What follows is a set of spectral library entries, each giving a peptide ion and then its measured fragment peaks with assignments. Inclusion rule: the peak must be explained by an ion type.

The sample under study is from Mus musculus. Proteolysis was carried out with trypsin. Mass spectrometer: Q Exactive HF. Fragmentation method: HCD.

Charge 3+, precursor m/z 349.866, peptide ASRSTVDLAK
112.09	50	Imm-R-NH3
129.10	244	y1-H2O
130.09	74	y1-NH3
131.08	77	a2
141.07	135	b2-H2O
147.11	95	y1
158.09	289	b3++
159.08	92	b2
201.12	81	y2-NH3
252.13	999	b5++
384.20	87	b4-H2O
402.21	85	b4
485.25	133	b5-H2O
503.26	46	b5
ID confidence: high, 90%

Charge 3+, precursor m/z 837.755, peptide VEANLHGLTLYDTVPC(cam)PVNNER
110.07	53	Imm-H
133.04	47	Imm-C(cam)
136.08	398	Imm-Y
143.12	97	internal-GL-CO
171.11	99	internal-GL
175.12	89	y1
186.09	44	internal-AN
199.07	46	internal-DT-H2O
201.12	166	a2
215.14	48	internal-LT
217.08	75	internal-DT
229.12	81	b2
230.10	141	internal-PC(cam)-CO
258.09	217	internal-PC(cam)
279.10	47	internal-YD
299.17	92	internal-ANL
493.23	41	y8++
532.25	43	y4
631.32	35	y5
664.34	85	b6
711.34	49	y6-NH3
721.36	41	b7
728.37	472	y6
806.46	31	a8
834.45	95	b8
888.40	100	y7
917.49	85	b9-H2O
935.49	79	b9
968.43	83	y8-NH3
985.45	999	y8
1030.57	73	b10-H2O
1031.57	79	b10-H2O isotope
1048.58	77	b10
1326.67	34	b12
1409.70	59	b13-H2O
1410.71	60	b13-H2O isotope
ID confidence: very high, 99%